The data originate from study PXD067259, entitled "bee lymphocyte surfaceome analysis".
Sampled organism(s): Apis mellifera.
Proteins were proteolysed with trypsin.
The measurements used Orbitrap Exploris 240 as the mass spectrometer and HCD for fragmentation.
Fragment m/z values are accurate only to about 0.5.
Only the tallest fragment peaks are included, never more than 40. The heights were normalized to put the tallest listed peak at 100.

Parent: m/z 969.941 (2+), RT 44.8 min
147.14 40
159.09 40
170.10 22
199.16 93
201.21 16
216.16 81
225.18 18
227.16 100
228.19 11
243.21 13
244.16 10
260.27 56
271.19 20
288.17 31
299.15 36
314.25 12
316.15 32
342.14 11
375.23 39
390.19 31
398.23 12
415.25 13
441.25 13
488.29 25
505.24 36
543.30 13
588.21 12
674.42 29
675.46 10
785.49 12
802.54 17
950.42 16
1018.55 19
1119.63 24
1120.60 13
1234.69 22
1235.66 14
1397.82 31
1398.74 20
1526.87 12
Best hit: WEPEYDTTDQWLDIK (0.99)
Elemental formula: C89H123N19O30; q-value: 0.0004; Protein match: Hemocytin isoform X1 (LOC411597, A0A7M7GRN2); Protein's organism: Apis mellifera; Neutral mass: 1937.867 Da; Order not fixed by the main ion series: W1-E2, T8-D9
Assigned peaks: 260.27 = y2; 147.14 = y1; 375.23 = y3; 316.15 = b2; 288.17 = a2; 1397.82 = y11; 674.42 = y5; 488.29 = y4; 1119.63 = y9; 1234.69 = y10; 1398.74 = y11 isotope; 1018.55 = y8; 802.54 = y6; 1235.66 = y10 isotope; 1120.60 = y9 isotope; 243.21 = y2-NH3; 785.49 = y6-NH3; 1526.87 = y12; 675.46 = y5 isotope